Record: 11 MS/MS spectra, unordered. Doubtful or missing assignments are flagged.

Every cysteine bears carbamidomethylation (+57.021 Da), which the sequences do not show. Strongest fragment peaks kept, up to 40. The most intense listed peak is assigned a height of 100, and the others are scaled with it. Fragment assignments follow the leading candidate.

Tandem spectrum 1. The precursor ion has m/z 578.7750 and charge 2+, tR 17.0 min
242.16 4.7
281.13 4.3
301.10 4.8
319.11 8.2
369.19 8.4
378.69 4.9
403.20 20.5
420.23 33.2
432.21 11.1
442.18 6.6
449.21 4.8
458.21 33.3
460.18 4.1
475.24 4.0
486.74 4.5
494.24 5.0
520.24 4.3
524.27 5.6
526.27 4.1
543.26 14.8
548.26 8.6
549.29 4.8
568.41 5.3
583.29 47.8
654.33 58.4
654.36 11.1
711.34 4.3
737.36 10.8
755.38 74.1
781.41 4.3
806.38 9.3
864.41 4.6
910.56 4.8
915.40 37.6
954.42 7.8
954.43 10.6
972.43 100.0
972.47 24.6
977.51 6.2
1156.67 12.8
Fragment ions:
  242.16 b3
  301.10 internal-GCT-H2O
  319.11 internal-GCT
  369.19 y7-H2O²⁺
  403.20 y4-NH3
  420.23 y4
  449.21 y8-H2O²⁺
  458.21 y8²⁺
  543.26 y10²⁺
  583.29 y5
  654.33 y6
  737.36 y7-H2O
  755.38 y7
  915.40 y8
  954.42 y9-H2O
  972.43 y9
Assignment: ALGCTAYSSAR (prob. 0.99)
Precursor mass error: +1.0 ppm; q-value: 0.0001; Protein's organism: Arabidopsis thaliana

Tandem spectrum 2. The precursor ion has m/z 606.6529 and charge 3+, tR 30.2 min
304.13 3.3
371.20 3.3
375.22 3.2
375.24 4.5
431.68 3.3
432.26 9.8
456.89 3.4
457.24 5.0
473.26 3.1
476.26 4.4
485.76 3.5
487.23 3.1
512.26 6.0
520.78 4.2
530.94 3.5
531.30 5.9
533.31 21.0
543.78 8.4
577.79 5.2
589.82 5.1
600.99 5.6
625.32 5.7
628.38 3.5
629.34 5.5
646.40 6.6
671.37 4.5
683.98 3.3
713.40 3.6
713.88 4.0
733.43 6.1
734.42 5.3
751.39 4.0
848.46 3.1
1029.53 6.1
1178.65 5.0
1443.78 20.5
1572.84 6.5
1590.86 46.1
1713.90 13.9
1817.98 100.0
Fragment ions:
  371.20 b6²⁺
  375.24 y3
  432.26 y4
  485.76 b8²⁺
  512.26 b4
  533.31 y5
  577.79 b10-H2O²⁺
  589.82 y11²⁺
  600.99 p-NH3³⁺
  628.38 y6-H2O
  646.40 y6
  713.88 y13-NH3²⁺
  733.43 y7
  848.46 y8
  1178.65 y11
  1443.78 y13
  1572.84 y14-H2O
  1590.86 y14
  1817.98 p
Assignment: NIFHQTKTDSLTGSIR (prob. 0.99)
Precursor mass error: -3.5 ppm; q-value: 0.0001

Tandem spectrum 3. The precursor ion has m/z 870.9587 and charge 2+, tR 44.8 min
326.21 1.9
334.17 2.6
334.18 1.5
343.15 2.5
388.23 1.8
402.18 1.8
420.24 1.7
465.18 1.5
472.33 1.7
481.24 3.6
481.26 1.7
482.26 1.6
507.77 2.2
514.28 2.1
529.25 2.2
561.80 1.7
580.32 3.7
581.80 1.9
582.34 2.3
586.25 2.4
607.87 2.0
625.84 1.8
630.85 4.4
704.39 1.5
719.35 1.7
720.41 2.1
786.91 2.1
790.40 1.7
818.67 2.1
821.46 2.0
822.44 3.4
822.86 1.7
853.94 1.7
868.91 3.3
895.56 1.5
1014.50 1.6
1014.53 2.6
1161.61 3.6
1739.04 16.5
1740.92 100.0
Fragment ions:
  334.17 b3
  481.24 b4
  507.77 y8²⁺
  580.32 b5
  630.85 y10²⁺
  1014.53 y8
  1161.61 y9
  1740.92 p
Assignment: VAYFVFPKEENELR (prob. 0.90)
Precursor mass error: +8.4 ppm; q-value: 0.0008; Protein's organism: Arabidopsis thaliana

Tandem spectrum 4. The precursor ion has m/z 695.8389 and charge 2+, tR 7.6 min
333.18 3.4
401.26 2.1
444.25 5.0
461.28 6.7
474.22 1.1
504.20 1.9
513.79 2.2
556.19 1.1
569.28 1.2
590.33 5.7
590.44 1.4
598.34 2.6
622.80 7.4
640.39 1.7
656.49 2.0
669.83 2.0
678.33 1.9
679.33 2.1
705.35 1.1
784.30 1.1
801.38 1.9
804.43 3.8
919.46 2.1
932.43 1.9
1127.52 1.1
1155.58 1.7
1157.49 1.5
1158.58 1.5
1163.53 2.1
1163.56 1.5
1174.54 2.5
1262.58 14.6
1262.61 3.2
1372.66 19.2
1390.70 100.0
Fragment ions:
  333.18 y3
  461.28 y4
  590.33 y5
  622.80 b11²⁺
  705.35 y6
  801.38 b7
  804.43 y7
  919.46 y8
  1163.53 y10
  1390.70 p
Assignment: KVDEDVDEKDAK (prob. 0.90)
Precursor mass error: +0.6 ppm; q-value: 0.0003

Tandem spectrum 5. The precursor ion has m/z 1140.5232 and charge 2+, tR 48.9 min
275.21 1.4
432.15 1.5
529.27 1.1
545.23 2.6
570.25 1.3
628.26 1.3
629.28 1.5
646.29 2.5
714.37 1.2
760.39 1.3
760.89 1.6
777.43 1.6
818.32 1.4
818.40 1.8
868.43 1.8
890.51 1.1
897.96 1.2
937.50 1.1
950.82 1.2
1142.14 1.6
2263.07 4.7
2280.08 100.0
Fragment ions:
  275.21 y2
  432.15 b3
  545.23 b4
  628.26 b5-H2O
  646.29 b5
  760.39 y14²⁺
  760.89 y14²⁺ iso1
  777.43 y7
  818.32 b7
  868.43 y16²⁺
  890.51 y8
  2280.08 p
Assignment: [Acetyl]-MEEITDGVNNMNLATDSQKK (prob. 0.90)
Precursor mass error: -4.0 ppm; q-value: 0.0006

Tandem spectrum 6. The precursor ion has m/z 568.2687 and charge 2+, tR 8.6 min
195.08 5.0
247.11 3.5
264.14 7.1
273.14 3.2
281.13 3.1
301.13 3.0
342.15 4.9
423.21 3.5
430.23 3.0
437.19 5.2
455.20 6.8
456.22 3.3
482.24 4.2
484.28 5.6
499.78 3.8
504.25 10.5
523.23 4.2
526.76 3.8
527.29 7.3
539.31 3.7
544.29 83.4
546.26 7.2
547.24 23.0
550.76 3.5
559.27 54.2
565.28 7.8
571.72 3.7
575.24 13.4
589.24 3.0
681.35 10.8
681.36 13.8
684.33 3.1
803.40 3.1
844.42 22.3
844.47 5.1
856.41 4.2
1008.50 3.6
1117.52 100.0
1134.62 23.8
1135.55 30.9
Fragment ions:
  264.14 a2
  273.14 internal-YH-CO
  301.13 internal-YH
  437.19 b3-H2O
  455.20 b3
  504.25 y8²⁺
  544.29 y5
  559.27 p-H2O²⁺
  575.24 b4-NH3
  681.35 y6
  844.42 y7
  1135.55 p
Assignment: QYYHPSNAR (prob. 0.98)
Precursor mass error: +1.9 ppm; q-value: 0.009

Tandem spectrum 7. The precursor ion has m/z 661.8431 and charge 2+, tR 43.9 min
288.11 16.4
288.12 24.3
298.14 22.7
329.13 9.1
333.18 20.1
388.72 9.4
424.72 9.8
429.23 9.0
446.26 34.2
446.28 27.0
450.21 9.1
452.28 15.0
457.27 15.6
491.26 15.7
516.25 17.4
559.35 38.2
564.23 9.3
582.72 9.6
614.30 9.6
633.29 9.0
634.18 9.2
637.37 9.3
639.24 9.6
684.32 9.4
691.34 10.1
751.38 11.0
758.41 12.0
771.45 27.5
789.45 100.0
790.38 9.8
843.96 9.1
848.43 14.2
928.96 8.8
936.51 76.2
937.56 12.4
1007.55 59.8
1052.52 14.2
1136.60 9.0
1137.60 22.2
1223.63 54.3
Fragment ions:
  288.12 internal-SEA
  298.14 b3-H2O
  333.18 y3
  446.26 y4
  457.27 internal-ETII
  491.26 internal-FETI
  516.25 b5-H2O
  559.35 y5
  789.45 y7
  936.51 y8
  1007.55 y9
  1136.60 y10
  1223.63 y11
Assignment: VSEAFETIIEGK (prob. 0.99)
Precursor mass error: -3.7 ppm; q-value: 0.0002

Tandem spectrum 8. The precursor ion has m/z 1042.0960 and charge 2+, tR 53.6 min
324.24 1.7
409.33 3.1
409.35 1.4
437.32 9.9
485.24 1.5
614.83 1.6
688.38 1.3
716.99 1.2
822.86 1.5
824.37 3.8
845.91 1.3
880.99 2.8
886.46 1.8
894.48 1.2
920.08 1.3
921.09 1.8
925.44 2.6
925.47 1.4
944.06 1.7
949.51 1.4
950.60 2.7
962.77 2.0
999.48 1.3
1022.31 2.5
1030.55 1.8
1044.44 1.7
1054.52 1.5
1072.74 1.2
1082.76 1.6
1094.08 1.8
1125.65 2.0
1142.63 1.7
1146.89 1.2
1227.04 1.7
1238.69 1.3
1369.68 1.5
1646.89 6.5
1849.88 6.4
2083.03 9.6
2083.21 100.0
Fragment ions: -
Assignment: no peptide assigned

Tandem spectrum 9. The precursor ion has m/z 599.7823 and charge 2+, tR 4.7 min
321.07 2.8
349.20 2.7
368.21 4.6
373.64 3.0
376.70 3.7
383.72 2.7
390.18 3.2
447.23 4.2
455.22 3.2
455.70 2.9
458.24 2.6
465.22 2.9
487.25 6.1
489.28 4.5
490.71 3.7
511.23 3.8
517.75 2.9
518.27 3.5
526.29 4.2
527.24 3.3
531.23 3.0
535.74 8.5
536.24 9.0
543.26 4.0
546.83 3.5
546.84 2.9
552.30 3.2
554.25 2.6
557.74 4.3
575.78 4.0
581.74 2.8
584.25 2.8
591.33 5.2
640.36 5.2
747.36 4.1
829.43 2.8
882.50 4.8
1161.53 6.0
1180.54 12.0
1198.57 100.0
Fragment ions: -
Assignment: no peptide assigned

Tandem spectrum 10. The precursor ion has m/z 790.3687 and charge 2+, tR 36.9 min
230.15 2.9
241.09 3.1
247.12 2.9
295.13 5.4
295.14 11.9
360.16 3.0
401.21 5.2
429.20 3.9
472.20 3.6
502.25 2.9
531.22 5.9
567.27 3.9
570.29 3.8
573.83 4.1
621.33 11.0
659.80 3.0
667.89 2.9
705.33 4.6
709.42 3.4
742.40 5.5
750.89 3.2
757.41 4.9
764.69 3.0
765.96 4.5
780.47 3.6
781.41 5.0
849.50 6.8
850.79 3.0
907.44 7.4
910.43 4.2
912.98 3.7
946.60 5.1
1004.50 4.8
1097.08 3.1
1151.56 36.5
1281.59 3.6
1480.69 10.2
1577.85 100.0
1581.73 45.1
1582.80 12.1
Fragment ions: -
Assignment: no peptide assigned

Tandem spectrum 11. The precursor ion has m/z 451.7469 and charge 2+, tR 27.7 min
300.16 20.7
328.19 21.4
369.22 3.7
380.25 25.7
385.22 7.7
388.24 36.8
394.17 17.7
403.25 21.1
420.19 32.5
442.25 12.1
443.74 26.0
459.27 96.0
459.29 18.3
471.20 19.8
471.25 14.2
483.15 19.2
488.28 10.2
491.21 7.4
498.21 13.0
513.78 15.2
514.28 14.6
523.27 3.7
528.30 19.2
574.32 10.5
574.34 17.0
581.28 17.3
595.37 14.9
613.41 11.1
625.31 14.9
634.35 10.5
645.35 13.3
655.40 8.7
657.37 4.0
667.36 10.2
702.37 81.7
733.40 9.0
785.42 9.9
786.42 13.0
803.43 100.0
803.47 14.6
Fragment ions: -
Assignment: no peptide assigned

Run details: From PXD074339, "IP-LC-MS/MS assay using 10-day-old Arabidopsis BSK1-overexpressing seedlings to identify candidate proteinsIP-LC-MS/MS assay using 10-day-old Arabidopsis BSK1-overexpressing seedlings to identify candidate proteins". The biological material was derived from Arabidopsis thaliana. Sample conditions: material: seedlings; time: 10 days; extract: anti-GFP immunoprecipitation. Proteins were digested with trypsin. MS2 spectra: CID, acquired on timsTOF Pro.